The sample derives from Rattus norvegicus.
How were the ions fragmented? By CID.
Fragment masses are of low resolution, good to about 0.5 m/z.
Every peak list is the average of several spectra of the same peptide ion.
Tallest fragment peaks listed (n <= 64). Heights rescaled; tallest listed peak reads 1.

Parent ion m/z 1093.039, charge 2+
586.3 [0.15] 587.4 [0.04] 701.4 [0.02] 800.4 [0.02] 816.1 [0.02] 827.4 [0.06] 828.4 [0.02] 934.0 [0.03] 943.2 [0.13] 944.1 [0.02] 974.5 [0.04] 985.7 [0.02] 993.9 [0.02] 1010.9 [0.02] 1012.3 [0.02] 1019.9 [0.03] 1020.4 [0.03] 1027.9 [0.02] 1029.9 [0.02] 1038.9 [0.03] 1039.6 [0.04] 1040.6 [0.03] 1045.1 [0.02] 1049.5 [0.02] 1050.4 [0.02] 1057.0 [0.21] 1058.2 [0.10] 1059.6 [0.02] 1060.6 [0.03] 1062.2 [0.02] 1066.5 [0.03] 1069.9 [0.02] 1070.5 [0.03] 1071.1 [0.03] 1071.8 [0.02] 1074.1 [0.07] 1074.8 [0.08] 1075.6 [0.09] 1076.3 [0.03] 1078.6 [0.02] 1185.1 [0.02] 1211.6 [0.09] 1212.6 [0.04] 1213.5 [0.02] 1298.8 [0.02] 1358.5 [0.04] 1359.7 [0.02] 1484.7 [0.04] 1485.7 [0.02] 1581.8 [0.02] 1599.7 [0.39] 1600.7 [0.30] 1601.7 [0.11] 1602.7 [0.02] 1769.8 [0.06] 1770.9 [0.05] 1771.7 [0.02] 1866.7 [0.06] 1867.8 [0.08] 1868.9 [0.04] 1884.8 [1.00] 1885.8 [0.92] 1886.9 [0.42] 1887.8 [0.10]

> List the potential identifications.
{"PTQVMNRPSSISWDGLDPGK": "99%"}

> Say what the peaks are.
586.3 (y6+); 587.4 (y6+ M+1); 701.4 (y7+); 827.4 (b7+); 828.4 (b7+ M+1); 943.2 (b17++); 974.5 (y9+); 1211.6 (b11+); 1212.6 (b11+ M+1); 1484.7 (b13+); 1485.7 (b13+ M+1); 1581.8 (b14-H2O+); 1599.7 (b14+); 1600.7 (b14+ M+1); 1769.8 (b16+); 1770.9 (b16+ M+1); 1867.8 (b17-NH3+); 1868.9 (b17-NH3+ M+1); 1884.8 (b17+); 1885.8 (b17+ M+1)

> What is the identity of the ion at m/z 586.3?
The ion observed at m/z 586.3 is y6+. It represents the last 6 residues (GLDPGK), charge 1+.

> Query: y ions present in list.
y6, y7 and y9.

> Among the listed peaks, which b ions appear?
b7, b11, b13, b14, b16 and b17.

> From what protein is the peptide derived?
Phosphatidylethanolamine-binding protein 1 (Pebp1, P31044), residues 43 to 62.